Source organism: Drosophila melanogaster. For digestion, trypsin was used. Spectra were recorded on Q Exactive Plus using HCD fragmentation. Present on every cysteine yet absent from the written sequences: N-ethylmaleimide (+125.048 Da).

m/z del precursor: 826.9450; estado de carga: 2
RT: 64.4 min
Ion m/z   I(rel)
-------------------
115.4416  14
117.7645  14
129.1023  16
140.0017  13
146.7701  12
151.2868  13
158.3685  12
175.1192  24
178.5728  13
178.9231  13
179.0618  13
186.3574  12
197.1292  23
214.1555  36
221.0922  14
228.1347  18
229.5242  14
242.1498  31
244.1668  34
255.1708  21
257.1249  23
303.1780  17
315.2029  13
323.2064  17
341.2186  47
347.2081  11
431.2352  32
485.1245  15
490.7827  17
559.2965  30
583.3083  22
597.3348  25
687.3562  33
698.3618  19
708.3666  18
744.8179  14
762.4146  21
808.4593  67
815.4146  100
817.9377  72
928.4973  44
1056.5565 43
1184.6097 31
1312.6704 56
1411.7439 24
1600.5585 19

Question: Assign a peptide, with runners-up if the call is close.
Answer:
1) QLVQQQIQQQQQR	99%

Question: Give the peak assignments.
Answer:
175.1192 → y(1)
214.1555 → a(2)
228.1347 → VQ internal
242.1498 → b(2)
257.1249 → QQ internal
303.1780 → y(2)
323.2064 → b(3)-H2O
341.2186 → b(3)
431.2352 → y(3)
559.2965 → y(4)
597.3348 → b(5)
687.3562 → y(5)
708.3666 → b(6)-NH3
815.4146 → y(6)
817.9377 → precursor-H2O++
928.4973 → y(7)
1056.5565 → y(8)
1184.6097 → y(9)
1312.6704 → y(10)
1411.7439 → y(11)

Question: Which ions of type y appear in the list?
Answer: y1, y2, y3, y4, y5, y6, y7, y8, y9, y10 and y11.